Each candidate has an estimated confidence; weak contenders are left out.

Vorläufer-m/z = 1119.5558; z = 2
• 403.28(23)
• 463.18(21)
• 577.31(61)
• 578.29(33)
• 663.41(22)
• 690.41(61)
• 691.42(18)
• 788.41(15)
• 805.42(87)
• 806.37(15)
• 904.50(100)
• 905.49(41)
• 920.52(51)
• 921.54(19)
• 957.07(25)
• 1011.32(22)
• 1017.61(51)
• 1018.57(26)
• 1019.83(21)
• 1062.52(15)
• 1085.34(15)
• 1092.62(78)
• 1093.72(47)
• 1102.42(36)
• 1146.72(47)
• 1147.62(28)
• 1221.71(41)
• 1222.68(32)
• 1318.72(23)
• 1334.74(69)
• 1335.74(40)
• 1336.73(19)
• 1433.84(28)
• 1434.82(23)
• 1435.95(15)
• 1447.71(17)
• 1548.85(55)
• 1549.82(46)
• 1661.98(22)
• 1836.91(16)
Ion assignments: 403.28 b3; 663.41 b5; 788.41 y14++; 904.50 b7; 905.49 b7 isotope; 1062.52 b9; 1334.74 y12; 1335.74 y12 isotope
Proposed peptide: (fo)-EMNM(ox)LLKGTSQASRLSYHK, speculative; or (fo)-EM(ox)NMLLKGTSQASRLSYHK, speculative
The doubt is over which residue is modified.

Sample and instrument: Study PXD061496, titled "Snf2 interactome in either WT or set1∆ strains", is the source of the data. The sample material stems from Saccharomyces cerevisiae. The study asks whether the histone H3K4 methyltransferase complex SET1C/COMPASS interacts with and methylates the SWI/SNF remodeler subunit Snf2 in vivo. GFP-tagged Snf2 was affinity-purified with GFP nanobodies from wild-type and set1 deletion yeast strains (three biological replicates each, plus untagged controls), and co-purifying proteins and modifications were identified by LC-MS/MS. Experimental condition: material: Snf2-GFP affinity purification; extract: GFP nanobody pull-down, in-gel trypsin digest. The peptides come from proteins digested with trypsin. Tandem mass spectra were obtained on Orbitrap Fusion. The fragment scans are low resolution (about ±0.5 m/z).